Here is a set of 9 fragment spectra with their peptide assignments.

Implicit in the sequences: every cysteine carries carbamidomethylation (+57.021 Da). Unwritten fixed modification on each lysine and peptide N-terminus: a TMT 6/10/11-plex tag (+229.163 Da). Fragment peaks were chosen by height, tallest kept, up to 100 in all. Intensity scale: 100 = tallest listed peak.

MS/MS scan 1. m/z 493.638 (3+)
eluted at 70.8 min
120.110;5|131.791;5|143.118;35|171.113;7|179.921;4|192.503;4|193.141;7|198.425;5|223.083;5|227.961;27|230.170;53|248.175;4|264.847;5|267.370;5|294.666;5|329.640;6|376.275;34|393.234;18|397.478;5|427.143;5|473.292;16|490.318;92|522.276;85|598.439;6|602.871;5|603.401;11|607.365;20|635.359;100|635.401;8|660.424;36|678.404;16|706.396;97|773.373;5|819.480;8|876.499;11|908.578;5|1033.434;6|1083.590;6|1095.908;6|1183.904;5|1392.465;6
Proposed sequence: YELAIGLNK - high
Chemical formula: C63[13C]8H117N13[15N]2O18
Protein's organism: Drosophila melanogaster
Measured neutral mass: 1477.892 Da
Fragment ions:
635.36 b3
706.40 b4
490.32 y2
522.28 b2
230.17 tag ion
660.42 y4
143.12 internal-IG-CO
376.28 y1
607.37 a3
393.23 b1
473.29 y2-NH3
678.40 a4
876.50 b6
603.40 y3
819.48 b5
171.11 internal-IG

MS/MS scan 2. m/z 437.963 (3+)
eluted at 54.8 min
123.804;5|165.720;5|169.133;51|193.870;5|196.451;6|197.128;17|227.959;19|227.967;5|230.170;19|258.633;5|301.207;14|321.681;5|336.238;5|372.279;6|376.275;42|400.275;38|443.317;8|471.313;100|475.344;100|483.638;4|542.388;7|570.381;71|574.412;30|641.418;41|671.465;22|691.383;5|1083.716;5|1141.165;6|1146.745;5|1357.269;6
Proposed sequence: AVAVAPVVK - high
Chemical formula: C56[13C]8H112N12[15N]2O14
Measured neutral mass: 1310.867 Da
Fragment ions:
471.31 b3
475.34 y2
570.38 b4
169.13 internal-PV-CO
376.28 y1
641.42 b5
400.28 b2
574.41 y3
671.47 y4
230.17 tag ion
197.13 internal-PV
301.21 b1
443.32 a3
542.39 a4
372.28 a2
336.24 y4(2+)

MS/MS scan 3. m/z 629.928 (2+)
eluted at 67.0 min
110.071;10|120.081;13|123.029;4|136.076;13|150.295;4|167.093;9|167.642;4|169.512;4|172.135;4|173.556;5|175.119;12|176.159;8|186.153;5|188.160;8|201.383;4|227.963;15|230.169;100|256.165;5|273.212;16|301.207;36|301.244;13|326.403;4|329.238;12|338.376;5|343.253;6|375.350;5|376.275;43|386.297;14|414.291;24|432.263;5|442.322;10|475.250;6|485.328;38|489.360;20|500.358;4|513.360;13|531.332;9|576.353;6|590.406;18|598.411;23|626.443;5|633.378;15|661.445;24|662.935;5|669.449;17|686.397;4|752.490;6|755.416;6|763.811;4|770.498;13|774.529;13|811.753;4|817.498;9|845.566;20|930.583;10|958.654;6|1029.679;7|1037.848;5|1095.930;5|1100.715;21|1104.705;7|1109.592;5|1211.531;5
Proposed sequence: AIALATIK - high
Chemical formula: C53[13C]8H109N11[15N]2O14
Protein's organism: Drosophila melanogaster
Measured neutral mass: 1257.841 Da
Fragment ions:
230.17 tag ion
376.28 y1
485.33 b3
301.21 b1
661.45 y4
414.29 b2
598.41 b4
845.57 y6
489.36 y2
590.41 y3
669.45 b5
273.21 a1
386.30 a2
770.50 b6
774.53 y5
752.49 b6-H2O
958.65 y7
256.17 internal-ALA

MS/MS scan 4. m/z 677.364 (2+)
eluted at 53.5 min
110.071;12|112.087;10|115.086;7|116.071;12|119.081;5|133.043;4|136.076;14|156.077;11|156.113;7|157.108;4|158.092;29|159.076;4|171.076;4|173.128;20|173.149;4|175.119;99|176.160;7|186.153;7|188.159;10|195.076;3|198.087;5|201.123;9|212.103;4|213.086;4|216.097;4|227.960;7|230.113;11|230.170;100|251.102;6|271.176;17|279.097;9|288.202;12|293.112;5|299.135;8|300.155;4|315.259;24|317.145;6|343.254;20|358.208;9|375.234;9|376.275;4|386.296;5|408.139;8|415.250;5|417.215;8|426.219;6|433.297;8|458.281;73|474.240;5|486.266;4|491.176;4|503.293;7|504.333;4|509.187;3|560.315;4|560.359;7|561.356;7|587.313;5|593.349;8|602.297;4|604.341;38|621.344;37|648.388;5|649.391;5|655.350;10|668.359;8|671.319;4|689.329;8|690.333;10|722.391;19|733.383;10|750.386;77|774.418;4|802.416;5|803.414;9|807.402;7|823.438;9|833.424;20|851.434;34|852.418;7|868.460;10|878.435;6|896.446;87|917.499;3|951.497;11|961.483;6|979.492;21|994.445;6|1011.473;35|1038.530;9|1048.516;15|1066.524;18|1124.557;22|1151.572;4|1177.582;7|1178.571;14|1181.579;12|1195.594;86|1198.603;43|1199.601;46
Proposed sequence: LDYETQSLR - high
Chemical formula: C56[13C]4H97N14[15N]O20
Protein's organism: Drosophila melanogaster
Measured neutral mass: 1352.713 Da
Fragment ions:
230.17 tag ion
175.12 y1
896.45 y7
750.39 b4
458.28 b2
604.34 y5
621.34 b3
1011.47 y8
851.43 b5
158.09 y1-NH3
315.26 a1
979.49 b6
343.25 b1
173.13 internal-SL-CO
833.42 b5-H2O
722.39 a4
1066.52 b7
271.18 y2-NH3
1048.52 b7-H2O
136.08 imm Y
288.20 y2
230.11 internal-TQ
951.50 a6
112.09 imm R-NH3
733.38 y6
375.23 y3
1038.53 a7
358.21 y3-NH3
201.12 internal-SL
823.44 a5
279.10 internal-DY
593.35 a3
668.36 p-H2O(2+)
299.14 internal-TQS-H2O
408.14 internal-DYE
503.29 y4
251.10 internal-DY-CO
961.48 b6-H2O
878.44 y7-H2O
994.45 y8-NH3
317.15 internal-TQS
293.11 internal-YE
587.31 y5-NH3
198.09 internal-QS-H2O
212.10 internal-TQ-H2O
157.11 y1-H2O
216.10 internal-QS
486.27 y4-NH3
509.19 internal-DYET

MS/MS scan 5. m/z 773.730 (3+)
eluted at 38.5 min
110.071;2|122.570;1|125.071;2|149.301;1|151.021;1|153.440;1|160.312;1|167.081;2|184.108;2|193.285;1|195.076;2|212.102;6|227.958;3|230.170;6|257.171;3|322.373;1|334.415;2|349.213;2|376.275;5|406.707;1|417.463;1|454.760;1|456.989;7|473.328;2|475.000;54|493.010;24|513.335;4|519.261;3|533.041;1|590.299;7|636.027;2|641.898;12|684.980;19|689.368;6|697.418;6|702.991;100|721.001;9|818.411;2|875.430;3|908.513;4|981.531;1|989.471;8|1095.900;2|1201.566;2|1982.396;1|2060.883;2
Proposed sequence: SSDAVEGNPNPNPNPSHK - high
Chemical formula: C92[13C]8H157N27[15N]2O34
Protein's organism: Drosophila melanogaster
Measured neutral mass: 2318.168 Da
Fragment ions:
989.47 b8
590.30 b4
697.42 y4
689.37 b5
230.17 tag ion
376.28 y1
908.51 y6
513.34 y2
875.43 b7
519.26 b3
257.17 y2(2+)
818.41 b6
349.21 y4(2+)
110.07 imm H
454.76 y6(2+)

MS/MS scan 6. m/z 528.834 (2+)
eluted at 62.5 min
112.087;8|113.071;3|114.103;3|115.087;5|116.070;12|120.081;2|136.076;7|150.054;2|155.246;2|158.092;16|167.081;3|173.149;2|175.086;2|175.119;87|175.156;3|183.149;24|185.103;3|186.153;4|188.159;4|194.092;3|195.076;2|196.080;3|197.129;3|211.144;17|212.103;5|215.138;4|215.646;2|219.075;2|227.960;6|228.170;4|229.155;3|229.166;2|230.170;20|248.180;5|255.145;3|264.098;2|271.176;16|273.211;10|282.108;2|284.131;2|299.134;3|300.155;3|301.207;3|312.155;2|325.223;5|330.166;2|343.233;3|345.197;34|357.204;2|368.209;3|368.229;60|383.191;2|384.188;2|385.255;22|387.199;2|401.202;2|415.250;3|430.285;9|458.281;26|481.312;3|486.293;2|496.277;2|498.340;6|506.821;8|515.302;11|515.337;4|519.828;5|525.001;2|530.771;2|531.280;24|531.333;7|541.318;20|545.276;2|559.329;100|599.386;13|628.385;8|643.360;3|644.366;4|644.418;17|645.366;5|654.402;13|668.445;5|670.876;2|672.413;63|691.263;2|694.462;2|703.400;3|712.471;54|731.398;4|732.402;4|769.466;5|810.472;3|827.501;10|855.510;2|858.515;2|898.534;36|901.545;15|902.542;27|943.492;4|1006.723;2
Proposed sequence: DITIPLR - high
Chemical formula: C45[13C]4H86N11[15N]O13
Protein's organism: Drosophila melanogaster
Measured neutral mass: 1055.653 Da
Fragment ions:
559.33 b3
175.12 y1
672.41 b4
368.23 y3-NH3
712.47 y6
345.20 b1
458.28 b2
183.15 internal-IP-CO
385.26 y3
230.17 tag ion
541.32 b3-H2O
644.42 a4
211.14 internal-IP
158.09 y1-NH3
271.18 y2-NH3
599.39 y5
654.40 b4-H2O
430.29 a2
112.09 imm R-NH3
531.33 a3
498.34 y4
769.47 b5
519.83 p-H2O(2+)
215.14 internal-IT
197.13 internal-IT-H2O
481.31 y4-NH3
694.46 y6-H2O

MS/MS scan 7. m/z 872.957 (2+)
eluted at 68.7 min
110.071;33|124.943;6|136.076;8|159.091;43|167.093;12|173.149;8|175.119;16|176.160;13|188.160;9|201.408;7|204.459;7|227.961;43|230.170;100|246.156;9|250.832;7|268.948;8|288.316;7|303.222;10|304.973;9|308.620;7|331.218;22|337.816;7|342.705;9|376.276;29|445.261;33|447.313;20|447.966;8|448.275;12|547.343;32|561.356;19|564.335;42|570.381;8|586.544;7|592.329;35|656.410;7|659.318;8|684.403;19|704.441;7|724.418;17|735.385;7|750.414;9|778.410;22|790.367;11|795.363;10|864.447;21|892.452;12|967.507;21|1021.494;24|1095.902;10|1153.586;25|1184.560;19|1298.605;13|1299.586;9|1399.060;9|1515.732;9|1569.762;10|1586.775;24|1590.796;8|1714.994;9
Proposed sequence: TNFWNEYNAK - high
Chemical formula: C75[13C]8H119N17[15N]2O22
Protein's organism: Drosophila melanogaster
Measured neutral mass: 1743.899 Da
Fragment ions:
230.17 tag ion
159.09 imm W
564.34 a3
592.33 b3
445.26 b2
376.28 y1
1153.59 y7
1021.49 b6
778.41 b4
331.22 b1
967.51 y6
864.45 p-NH3(2+)
447.31 y2
1184.56 b7
561.36 y3
724.42 y4
1298.61 b8
892.45 b5
303.22 a1
750.41 a4
136.08 imm Y

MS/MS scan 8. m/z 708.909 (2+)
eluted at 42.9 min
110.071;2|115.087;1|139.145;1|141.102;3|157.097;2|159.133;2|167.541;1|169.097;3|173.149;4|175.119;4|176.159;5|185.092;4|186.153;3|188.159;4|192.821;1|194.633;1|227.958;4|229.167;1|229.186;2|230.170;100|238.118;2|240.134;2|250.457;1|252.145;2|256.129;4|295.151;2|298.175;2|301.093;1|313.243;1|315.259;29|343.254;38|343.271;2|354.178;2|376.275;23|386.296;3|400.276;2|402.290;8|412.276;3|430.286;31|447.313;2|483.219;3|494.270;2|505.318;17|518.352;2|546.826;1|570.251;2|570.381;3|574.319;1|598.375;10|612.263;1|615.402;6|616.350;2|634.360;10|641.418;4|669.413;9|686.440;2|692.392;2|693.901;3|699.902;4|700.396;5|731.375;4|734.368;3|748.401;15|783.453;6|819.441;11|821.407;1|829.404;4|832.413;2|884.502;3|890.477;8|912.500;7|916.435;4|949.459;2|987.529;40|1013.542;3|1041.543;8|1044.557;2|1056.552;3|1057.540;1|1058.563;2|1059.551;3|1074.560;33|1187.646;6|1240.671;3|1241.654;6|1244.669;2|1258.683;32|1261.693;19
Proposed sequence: ISPAANEEK - high
Chemical formula: C56[13C]8H107N13[15N]2O20
Protein's organism: Drosophila melanogaster
Measured neutral mass: 1415.803 Da
Fragment ions:
230.17 tag ion
987.53 y7
343.25 b1
1074.56 y8
430.29 b2
315.26 a1
376.28 y1
505.32 y2
748.40 y4
819.44 y5
634.36 y3
598.38 b4
669.41 b5
402.29 a2
1041.54 b8
890.48 y6
912.50 b7
783.45 b6
700.40 p-NH3(2+)
256.13 internal-SPA
699.90 p-H2O(2+)
731.38 y4-NH3
185.09 internal-SP
641.42 a5
1056.55 y8-H2O
570.38 a4
412.28 b2-H2O
169.10 internal-PA
141.10 internal-PA-CO
1013.54 a8
884.50 a7
483.22 internal-PAANE
494.27 y7(2+)
157.10 internal-SP-CO
238.12 internal-SPA-H2O
240.13 internal-PAA
616.35 y3-H2O
354.18 internal-PAAN
612.26 internal-PAANEE
1057.54 y8-NH3

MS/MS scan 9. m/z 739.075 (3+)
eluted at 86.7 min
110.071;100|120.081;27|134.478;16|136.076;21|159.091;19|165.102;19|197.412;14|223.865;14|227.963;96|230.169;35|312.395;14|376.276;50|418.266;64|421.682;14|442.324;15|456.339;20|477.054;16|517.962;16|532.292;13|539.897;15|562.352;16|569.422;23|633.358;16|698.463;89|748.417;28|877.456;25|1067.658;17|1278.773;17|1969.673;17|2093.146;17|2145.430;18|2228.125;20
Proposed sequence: LLLEHFQEVEGEWK - high
Chemical formula: C98[13C]8H161N21[15N]2O28
Protein's organism: Drosophila melanogaster
Measured neutral mass: 2214.203 Da
Fragment ions:
110.07 imm H
698.46 b4
418.27 b5(2+)
376.28 y1
230.17 tag ion
748.42 y4
120.08 imm F
877.46 y5
569.42 b3
456.34 b2
159.09 imm W
562.35 y2

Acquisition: Species of origin: Drosophila melanogaster. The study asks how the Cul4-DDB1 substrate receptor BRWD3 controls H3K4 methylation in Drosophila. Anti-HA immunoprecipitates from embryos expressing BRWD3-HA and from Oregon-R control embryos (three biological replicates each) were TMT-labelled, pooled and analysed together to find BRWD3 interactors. Experimental condition: material: embryos; time: 18-24 h after egg laying; extract: anti-HA immunoprecipitation; mixed conditions: BRWD3-HA IP and Oregon-R control IP, 3 replicates each. Peptides were generated by digestion with trypsin. Fragmentation was carried out by HCD, with Orbitrap Fusion as the instrument.